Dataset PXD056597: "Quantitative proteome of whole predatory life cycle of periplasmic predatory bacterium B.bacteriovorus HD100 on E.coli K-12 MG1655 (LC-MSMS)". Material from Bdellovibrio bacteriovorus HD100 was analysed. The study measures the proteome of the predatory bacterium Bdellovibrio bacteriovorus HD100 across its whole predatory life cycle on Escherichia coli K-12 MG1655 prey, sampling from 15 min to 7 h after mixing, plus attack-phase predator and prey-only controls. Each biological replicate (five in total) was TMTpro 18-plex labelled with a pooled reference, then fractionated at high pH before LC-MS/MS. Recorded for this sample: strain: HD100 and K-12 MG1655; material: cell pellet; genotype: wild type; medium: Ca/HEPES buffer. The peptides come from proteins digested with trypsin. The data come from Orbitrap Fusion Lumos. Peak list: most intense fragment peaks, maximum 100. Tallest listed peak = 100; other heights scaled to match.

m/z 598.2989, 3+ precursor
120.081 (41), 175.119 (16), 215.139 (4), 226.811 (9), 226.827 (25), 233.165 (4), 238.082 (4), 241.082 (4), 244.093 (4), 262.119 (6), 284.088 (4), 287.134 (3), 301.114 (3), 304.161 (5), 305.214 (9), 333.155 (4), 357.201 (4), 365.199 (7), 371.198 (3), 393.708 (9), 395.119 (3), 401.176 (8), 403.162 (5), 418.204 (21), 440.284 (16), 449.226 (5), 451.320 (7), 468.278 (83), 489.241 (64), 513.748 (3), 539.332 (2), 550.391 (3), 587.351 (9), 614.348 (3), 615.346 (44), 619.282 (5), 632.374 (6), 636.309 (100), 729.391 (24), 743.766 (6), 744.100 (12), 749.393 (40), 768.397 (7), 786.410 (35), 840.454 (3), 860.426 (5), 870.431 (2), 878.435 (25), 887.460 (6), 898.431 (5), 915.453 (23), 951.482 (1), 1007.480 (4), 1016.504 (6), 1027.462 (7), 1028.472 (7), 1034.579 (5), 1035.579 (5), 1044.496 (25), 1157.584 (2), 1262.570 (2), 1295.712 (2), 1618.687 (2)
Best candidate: [+304.2071]-YFNGEELFANER [0.99]
Mods: a TMTpro tag on the N-terminus | Monoisotopic mass: 1791.8753 Da | Explained intensity: 81% | Protein match: Probable cytochrome C-type biogenesis protein (Bd1606, Q6MMM1) | Residues: 100-111 | Neutral mass: 1791.875 Da | Stretches of unproven order: none
Assigned peaks: 175.12 y1, 304.16 y2, 418.20 y3, 489.24 y4, 636.31 y5, 749.39 y6, 878.44 y7, 1007.48 y8, 468.28 b1, 615.35 b2, 729.39 b3, 786.41 b4, 915.45 b5, 1044.50 b6, 1157.58 b7, 287.13 y2-NH3, 401.18 y3-NH3, 619.28 y5-NH3, 860.43 y7-H2O, 768.40 b4-H2O, 898.43 b5-NH3, 1027.46 b6-NH3, 440.28 a1, 587.35 a2, 887.46 a5, 1016.50 a6, 244.09 int. NE, 262.12 int. FN, 301.11 int. NGE, 333.16 int. FAN, 120.08 imm F, 305.21 cleaved tag, 1028.47 b6-NH3+i